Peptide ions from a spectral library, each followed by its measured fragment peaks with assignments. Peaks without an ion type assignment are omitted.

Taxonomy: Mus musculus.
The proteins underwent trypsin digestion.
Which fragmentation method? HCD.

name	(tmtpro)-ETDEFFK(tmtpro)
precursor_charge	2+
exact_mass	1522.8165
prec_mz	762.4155
305.214(25.07)(cleaved tag) 406.262(11.04)(a1) 434.257(63.35)(b1) 451.320(83.08)(y1) 535.305(18.36)(b2) 598.389(64.67)(y2)
650.332(100.00)(b3) 745.456(52.56)(y3) 751.378(14.64)(a4) 753.410(41.23)(p-18^2) 779.374(75.95)(b4) 856.489(9.53)(y4-18)
874.500(76.21)(y4) 898.448(23.19)(a5) 926.443(94.63)(b5) 989.527(24.05)(y5) 1045.515(18.46)(a6) 1073.511(73.57)(b6)
1090.574(67.36)(y6)
END
Confidence in the match: firm

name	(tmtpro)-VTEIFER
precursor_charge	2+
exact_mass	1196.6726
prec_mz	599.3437
120.081(44.27)(immonium F) 158.092(13.61)(y1-17) 175.119(100.00)(y1) 287.135(13.62)(y2-17) 376.288(9.91)(a1) 404.283(33.66)(b1)
434.204(17.96)(y3-17) 505.330(10.76)(b2) 564.314(48.14)(y4) 590.339(19.25)(p-18^2) 634.372(70.72)(b3) 747.457(59.78)(b4)
794.404(37.58)(y6) 894.524(32.59)(b5) 1023.570(38.87)(b6)
END
Confidence in the match: firm

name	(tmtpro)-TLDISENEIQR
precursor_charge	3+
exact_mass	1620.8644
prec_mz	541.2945
175.119(13.10)(y1) 183.113(1.79)(internal IS-18) 189.087(5.54)(internal SE-28) 199.071(3.43)(internal SE-18) 201.123(4.44)(internal IS) 217.082(5.25)(internal SE)
226.082(3.77)(internal EN-18) 229.118(2.16)(internal LD) 244.093(4.06)(internal EN) 286.151(4.74)(y2-17) 303.177(9.88)(y2) 406.262(11.53)(b1)
416.261(13.60)(y3) 519.346(11.02)(b2) 527.294(1.98)(y4-18) 545.304(9.89)(y4) 634.371(100.00)(b3) 642.320(4.81)(y5-17)
659.346(35.11)(y5) 719.462(2.55)(a4) 747.457(21.46)(b4) 770.379(4.72)(y6-18) 771.363(5.57)(y6-17) 788.389(21.37)(y6)
816.478(9.72)(b5-18) 834.489(7.78)(b5) 857.411(4.41)(y7-18) 858.395(9.38)(y7-17) 875.421(39.97)(y7) 963.531(4.33)(b6)
988.505(2.36)(y8)
END
Confidence in the match: firm

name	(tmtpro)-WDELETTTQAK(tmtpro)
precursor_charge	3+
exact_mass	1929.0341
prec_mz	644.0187
185.092(23.14)(internal TT-18) 203.103(6.64)(internal TT) 230.114(10.71)(internal TQ) 243.134(7.55)(internal EL) 305.214(4.91)(cleaved tag) 451.320(75.29)(y1)
491.294(8.05)(b1) 522.357(100.00)(y2) 606.321(23.17)(b2) 633.389(20.28)(y3-17) 650.416(36.84)(y3) 707.368(4.90)(a3)
735.363(96.04)(b3) 751.464(25.66)(y4) 820.451(5.98)(a4) 848.447(70.46)(b4) 852.511(8.15)(y5) 949.495(5.69)(a5)
953.559(5.15)(y6) 977.490(68.90)(b5) 1060.527(17.41)(b6-18) 1078.537(21.68)(b6) 1161.574(9.51)(b7-18) 1179.583(5.00)(b7)
1262.625(4.51)(b8-18)
END
Confidence in the match: firm

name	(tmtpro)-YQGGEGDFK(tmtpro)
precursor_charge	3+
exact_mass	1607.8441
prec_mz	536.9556
120.081(77.29)(immonium F) 159.076(3.06)(internal GE-28) 169.061(3.25)(internal GE-18) 187.071(18.20)(internal GE) 244.093(11.51)(internal GGE) 299.698(14.48)(y2^2)
305.214(7.46)(cleaved tag) 440.283(6.09)(a1) 451.320(100.00)(y1) 468.278(33.33)(b1) 568.342(3.74)(a2) 596.336(37.21)(b2)
598.388(49.95)(y2) 636.332(5.98)(b3-17) 653.358(20.89)(b3) 693.353(7.39)(b4-17) 710.379(39.04)(b4) 713.415(15.04)(y3)
752.426(6.22)(y4-18) 770.437(23.28)(y4) 811.427(5.81)(a5) 839.422(21.24)(b5) 896.444(6.38)(b6) 1011.470(34.45)(b7)
END
Confidence in the match: firm